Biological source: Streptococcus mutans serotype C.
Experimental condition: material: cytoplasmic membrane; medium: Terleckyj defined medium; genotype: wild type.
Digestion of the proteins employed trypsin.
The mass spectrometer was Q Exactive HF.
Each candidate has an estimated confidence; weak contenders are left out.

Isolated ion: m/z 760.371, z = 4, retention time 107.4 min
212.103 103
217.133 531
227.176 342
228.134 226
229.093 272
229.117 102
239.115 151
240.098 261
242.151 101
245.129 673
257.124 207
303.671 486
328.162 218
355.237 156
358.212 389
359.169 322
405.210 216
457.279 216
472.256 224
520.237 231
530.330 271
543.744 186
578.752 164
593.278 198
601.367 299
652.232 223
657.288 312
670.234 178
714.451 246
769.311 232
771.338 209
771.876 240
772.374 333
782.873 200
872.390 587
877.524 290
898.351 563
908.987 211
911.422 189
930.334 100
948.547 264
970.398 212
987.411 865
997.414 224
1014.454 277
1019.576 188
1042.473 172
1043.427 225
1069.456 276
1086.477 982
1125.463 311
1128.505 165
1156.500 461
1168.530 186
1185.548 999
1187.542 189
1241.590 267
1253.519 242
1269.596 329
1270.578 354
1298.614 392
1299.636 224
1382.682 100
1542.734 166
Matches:
* LIQQYENMNLINPFIVVDTNHDNSGK plus a sodium ion in place of a proton (+21.982 Da), site not determined, probability 0.90
Protein match: Phospho-2-dehydro-3-deoxyheptonate aldolase (IGS65_009270, A0AAX1K274); Taxon: Streptococcus mutans
Labelled peaks: y4+ at 405.210 | y5+ +D at 520.237 | y6+ +H at 657.288 | y7+ +N at 771.338 | y8+ +T at 872.390 | y9+ +D at 987.411 | y10+ +V at 1086.477 | y10++ at 543.744 | y11+ +V at 1185.548 | y11++ at 593.278 | y12+ +I at 1298.614 | y14+ +PF at 1542.734 | y14++ at 771.876 | b2+ +LI at 227.176 | b3+ +Q at 355.237 | b7+ at 911.422 | b8+ +M at 1042.473 | b9+ +N at 1156.500 | b10+ +L at 1269.596 | b11+ +I at 1382.682 | y9-NH3+ at 970.398 | y10-NH3+ at 1069.456 | y11-NH3+ at 1168.530 | a9+ at 1128.505 | a10+ at 1241.590 | internal-NP at 212.103 | internal-PF-CO at 217.133 | internal-NL at 228.134 | internal-IQ at 242.151 | internal-PF at 245.129 | internal-QQ at 257.124 | internal-PFI at 358.212 | internal-NPF at 359.169 | internal-PFIV at 457.279 | internal-MNLI at 472.256 | y14++ 13C at 772.374